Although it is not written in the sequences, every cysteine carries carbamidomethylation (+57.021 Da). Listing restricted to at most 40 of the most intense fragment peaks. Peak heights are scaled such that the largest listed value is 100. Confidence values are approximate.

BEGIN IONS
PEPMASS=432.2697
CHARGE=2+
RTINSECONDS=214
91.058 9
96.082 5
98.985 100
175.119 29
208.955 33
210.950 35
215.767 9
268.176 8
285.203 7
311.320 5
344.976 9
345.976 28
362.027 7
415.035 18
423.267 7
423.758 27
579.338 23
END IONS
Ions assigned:
175.119  y(1) +R
579.338  y(5)
285.203  b(2) +KR
268.176  b(2)-NH3
423.267  prec-H2O²⁺
423.758  prec-NH3²⁺
Interpretation: KRPLGHR
Est. probability: 0.90
Elemental formula: C37H66N16O8; Precursor mass error: -0.1 ppm; Explained intensity: 28%; Species: Nasonia vitripennis; Observed mass: 862.525 Da; Residues the ladder does not order: K1-R2, P3-H6

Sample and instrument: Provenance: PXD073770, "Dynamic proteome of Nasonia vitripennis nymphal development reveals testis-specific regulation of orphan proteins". Derived from Nasonia vitripennis. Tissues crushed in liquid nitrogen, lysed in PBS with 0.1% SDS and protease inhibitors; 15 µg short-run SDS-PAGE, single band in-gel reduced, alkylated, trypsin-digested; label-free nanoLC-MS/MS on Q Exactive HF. For digestion, trypsin was used. Measurements were performed with Q Exactive HF as the instrument.